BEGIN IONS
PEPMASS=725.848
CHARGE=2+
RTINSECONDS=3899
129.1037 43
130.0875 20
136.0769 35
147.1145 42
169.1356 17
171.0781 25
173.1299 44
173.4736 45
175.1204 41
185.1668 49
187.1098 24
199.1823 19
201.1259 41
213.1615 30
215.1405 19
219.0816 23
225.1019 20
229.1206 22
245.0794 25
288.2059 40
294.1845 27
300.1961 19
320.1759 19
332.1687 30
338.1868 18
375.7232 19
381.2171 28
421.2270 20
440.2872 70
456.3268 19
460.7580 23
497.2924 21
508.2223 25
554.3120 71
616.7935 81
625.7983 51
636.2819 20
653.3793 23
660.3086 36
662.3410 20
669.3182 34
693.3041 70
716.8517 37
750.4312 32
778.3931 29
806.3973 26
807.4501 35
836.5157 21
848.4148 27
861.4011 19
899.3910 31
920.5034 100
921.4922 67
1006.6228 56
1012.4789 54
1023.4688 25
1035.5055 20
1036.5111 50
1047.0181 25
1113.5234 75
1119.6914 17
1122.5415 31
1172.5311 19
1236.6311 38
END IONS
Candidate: ISHTLEDC(+58.01)ISFK (0.99)
Modified residues: carboxymethylation on C8
Bonds covered: 8 of 11
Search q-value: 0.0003
Neutral mass: 1449.681 Da
Annotation:
y(1)	147.1145
y(2)	294.1845
y(3)	381.2171
y(7)	899.3910
y(8)	1012.4789
y(9)	1113.5234
y(10)++	625.7983
y(11)++	669.3182
b(2)	201.1259
b(3)	338.1868
y(1)-H2O	129.1037
y(1)-NH3	130.0875
y(10)-H2O++	616.7935
y(11)-H2O++	660.3086
b(3)-H2O	320.1759
b(4)-H2O	421.2270
a(2)	173.1299
prec-H2O++	716.8517

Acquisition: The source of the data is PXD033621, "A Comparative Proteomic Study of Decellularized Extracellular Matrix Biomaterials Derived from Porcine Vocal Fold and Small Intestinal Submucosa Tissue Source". In terms of species, the sample is from Sus scrofa. The sample: material: small intestinal submucosa; treatment: decellularized (commercial). The digest was prepared with trypsin. The instrument was Orbitrap Fusion.